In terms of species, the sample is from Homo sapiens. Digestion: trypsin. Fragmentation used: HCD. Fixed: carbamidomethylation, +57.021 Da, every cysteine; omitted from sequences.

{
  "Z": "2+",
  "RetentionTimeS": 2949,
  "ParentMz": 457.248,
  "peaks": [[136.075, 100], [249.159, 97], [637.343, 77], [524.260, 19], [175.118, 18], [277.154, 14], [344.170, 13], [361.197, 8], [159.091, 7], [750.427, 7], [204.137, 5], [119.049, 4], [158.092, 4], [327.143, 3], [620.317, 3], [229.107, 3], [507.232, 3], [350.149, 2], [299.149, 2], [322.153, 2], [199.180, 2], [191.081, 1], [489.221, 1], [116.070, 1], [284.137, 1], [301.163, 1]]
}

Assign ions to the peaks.
175.118	y1 +R
361.197	y2 +W
524.260	y3 +Y
637.343	y4 +L
750.427	y5 +I
277.154	b2 +YI
158.092	y1-NH3
344.170	y2-NH3
507.232	y3-NH3
620.317	y4-NH3
249.159	a2
322.153	int(YW-CO)
350.149	int(YW)
136.075	Y immonium
159.091	W immonium

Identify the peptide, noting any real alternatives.
YILYWR, 99%

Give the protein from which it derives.
Zinc finger protein 277 (ZNF277, Q9NRM2), residues 99 to 104.

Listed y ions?
y1, y2, y3, y4 and y5.